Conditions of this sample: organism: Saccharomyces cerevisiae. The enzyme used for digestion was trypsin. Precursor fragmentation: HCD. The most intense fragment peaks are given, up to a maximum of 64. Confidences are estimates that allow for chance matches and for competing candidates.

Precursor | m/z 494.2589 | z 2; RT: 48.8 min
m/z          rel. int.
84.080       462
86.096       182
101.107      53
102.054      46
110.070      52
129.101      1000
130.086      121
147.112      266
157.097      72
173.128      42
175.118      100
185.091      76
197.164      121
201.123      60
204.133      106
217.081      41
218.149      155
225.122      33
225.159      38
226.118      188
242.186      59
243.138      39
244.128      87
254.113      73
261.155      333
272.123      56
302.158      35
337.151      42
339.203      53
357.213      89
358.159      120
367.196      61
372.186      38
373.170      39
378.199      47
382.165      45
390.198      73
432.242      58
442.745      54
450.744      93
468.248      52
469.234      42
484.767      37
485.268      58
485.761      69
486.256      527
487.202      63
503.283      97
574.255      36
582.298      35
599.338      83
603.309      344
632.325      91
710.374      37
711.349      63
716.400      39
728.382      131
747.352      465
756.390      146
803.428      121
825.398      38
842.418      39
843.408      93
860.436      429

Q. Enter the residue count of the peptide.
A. The peptide is 10 residues long.

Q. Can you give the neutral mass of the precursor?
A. The calculation (m/z − 1.00728) × 2 returns 986.503 Da.

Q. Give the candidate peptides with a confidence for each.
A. SPSLPQSSGK
Conf.: high

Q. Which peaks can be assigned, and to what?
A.
147.112 y1
204.133 y2
378.199 y4
603.309 y6
302.158 y6++
716.400 y7
803.428 y8
450.744 y9++
185.091 b2
272.123 b3
129.101 y1-H2O
130.086 y1-NH3
254.113 b3-H2O
367.196 b4-H2O
157.097 a2
244.128 a3
339.203 int(LPQ)
84.080 imm. K-NH3
86.096 imm. L/I
101.107 imm. K
Likely also present: KLDELENK (2+), giving b2 242.186, y2 261.155, b3 357.213, y3 390.198, b4 486.256, y4 503.283, b5 599.338, y5 632.325, b6 728.382, y6 747.352, y7 860.436